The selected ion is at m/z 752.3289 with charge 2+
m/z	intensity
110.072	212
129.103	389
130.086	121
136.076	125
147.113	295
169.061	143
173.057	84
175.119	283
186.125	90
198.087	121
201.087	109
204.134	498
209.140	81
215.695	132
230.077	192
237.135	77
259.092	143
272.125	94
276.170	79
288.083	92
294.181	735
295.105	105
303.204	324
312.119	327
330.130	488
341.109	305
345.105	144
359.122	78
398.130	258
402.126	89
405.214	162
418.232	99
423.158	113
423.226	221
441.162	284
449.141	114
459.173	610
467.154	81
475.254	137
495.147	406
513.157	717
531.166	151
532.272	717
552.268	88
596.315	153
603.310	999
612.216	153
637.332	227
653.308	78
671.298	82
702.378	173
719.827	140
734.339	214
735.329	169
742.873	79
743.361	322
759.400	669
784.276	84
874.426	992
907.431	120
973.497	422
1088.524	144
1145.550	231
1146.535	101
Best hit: EGGDGDVDGVAGGDVGK (prob. 99%)
Elemental formula: C59H94N18O28; Monoisotopic mass: 1502.6485 Da; Cleavages seen: 13 of 16; From protein: Similar to Cytochrome b5 reductase 4 (Esi_0302_0008, D7FWC5); Location: 113-129; Species: Ectocarpus siliculosus; Measured neutral mass: 1502.643 Da; Residues the ladder does not order: E1-D4
Fragment assignments: 603.310 is y7; 874.426 is y10; 532.272 is y6; 513.157 is b6-H2O; 759.400 is y9; 204.134 is y2; 330.130 is int. DVD; 973.497 is y11; 129.103 is y1-H2O; 303.204 is y3; 341.109 is b4-H2O; 147.113 is y1; 398.130 is b5-H2O; 1145.550 is y13; 230.077 is int. GGD; 702.378 is y8; 531.166 is b6; 1088.524 is y12; 345.105 is int. GDGD; 169.061 is b2-H2O; 475.254 is y5; 130.086 is y1-NH3; 418.232 is y4; 272.125 is int. GDV; 288.083 is int. DGD; 186.125 is y2-H2O; 173.057 is int. GD; 784.276 is b9-H2O; 359.122 is b4

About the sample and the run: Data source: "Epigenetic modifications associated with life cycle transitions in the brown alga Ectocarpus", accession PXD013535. The specimen is from Ectocarpus siliculosus. The study surveys histone post-translational modifications in the brown alga Ectocarpus by mass spectrometry of gel-purified histones. It combines this census with ChIP-seq and RNA-seq of sporophyte and gametophyte generations to relate histone marks to generation-biased gene expression. The deposited runs are identification runs. Recorded for this sample: strain: Ec32; material: histones from isolated nuclei; extract: acid-extracted histones, SDS-PAGE gel band, protease digest. The digest was prepared with trypsin. Spectra from Q Exactive HF-X, fragmentation method HCD.